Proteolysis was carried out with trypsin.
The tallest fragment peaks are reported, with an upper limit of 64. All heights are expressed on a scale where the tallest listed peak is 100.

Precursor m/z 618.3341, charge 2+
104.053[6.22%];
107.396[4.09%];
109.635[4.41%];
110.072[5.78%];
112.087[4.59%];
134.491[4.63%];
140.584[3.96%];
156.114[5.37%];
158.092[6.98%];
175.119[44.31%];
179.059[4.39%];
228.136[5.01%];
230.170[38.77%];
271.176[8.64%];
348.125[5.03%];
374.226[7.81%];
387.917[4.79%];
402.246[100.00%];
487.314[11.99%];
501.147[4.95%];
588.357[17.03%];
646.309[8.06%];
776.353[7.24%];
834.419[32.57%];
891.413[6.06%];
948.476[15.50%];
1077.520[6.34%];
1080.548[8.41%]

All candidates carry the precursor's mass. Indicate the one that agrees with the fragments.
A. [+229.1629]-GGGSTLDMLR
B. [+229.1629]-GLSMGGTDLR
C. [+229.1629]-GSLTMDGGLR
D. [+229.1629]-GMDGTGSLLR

Result: C, [+229.1629]-GSLTMDGGLR. Match counts for b and y ions: 2 for A, 3 for B, 7 for C and 2 for D.

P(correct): 0.99
Annotation:
ion	m/z
y(4)	402.246
y(1)	175.119
intact tag	230.170
b(6)	834.419
b(4)	588.357
b(8)	948.476
b(3)	487.314
y(2)-NH3	271.176
b(2)	374.226
y(1)-NH3	158.092
immonium M	104.053
internal TMD	348.125
internal GGL	228.136
immonium R-NH3	112.087